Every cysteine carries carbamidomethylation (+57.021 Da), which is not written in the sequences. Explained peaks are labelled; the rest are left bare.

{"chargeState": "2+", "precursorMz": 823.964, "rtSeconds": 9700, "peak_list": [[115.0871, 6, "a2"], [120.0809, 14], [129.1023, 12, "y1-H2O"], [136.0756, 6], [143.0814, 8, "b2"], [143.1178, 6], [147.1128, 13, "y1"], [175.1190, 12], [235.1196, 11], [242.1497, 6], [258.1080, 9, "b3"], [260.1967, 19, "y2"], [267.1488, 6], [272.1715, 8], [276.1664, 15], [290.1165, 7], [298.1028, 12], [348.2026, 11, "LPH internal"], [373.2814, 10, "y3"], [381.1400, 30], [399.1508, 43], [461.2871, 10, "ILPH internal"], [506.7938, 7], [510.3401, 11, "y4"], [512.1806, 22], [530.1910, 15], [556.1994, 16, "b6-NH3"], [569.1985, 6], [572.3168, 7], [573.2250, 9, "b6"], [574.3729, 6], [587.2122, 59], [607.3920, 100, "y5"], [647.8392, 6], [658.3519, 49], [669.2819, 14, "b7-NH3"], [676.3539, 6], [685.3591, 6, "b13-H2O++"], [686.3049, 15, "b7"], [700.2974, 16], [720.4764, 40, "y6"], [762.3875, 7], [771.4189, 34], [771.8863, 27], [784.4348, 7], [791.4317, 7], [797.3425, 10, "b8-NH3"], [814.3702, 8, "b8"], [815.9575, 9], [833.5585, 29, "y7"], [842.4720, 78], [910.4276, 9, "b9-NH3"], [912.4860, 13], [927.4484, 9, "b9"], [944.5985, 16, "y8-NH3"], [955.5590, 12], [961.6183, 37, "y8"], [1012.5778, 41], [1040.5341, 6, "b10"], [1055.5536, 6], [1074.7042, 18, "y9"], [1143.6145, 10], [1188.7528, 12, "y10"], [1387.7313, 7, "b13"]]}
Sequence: AADSNNLQILPHILK, probability 99%
Chemical formula: C73H123N21O22; Calculated monoisotopic mass: 1645.9152 Da; Intensity explained: 43%; Precursor neutral mass: 1645.913 Da; Stretches of unproven order: S4-N5

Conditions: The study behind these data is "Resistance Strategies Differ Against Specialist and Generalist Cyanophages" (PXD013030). Sample conditions: organism: Synechococcus; treatment: uninfected. Digestion: trypsin. The instrument in this experiment was Q Exactive; ions were fragmented by HCD.